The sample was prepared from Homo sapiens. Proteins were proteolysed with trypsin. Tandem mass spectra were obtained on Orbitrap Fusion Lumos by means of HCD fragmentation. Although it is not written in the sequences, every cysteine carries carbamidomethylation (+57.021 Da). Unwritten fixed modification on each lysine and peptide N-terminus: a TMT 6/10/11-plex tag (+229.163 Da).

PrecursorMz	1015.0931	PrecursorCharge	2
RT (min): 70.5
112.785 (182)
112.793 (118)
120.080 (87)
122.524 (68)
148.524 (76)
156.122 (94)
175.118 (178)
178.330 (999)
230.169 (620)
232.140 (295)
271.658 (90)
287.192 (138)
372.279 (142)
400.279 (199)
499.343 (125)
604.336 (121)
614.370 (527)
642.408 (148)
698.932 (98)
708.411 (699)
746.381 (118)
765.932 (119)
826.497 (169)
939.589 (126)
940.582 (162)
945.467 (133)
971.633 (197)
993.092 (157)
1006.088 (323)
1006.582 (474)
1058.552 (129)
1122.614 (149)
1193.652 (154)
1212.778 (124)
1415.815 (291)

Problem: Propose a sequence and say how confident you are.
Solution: GLVDKLQALTGNEGR
ID confidence: 0.99
Runners-up: none close

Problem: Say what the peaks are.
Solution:
- y11²⁺, 708.411
- cleaved tag, 230.169
- b4, 614.370
- p-NH3²⁺, 1006.582
- p-H2O²⁺, 1006.088
- y2, 232.140
- y11, 1415.815
- b2, 400.279
- b5, 971.633
- y1, 175.118
- b12-NH3²⁺, 826.497
- b8²⁺, 642.408
- a2, 372.279
- b1, 287.192
- y9, 945.467
- y10, 1058.552
- b3, 499.343
- b7, 1212.778
- y12²⁺, 765.932
- y7, 746.381

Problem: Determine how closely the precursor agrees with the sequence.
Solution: Against the calculated m/z of 1015.0939, the error is -0.8 ppm.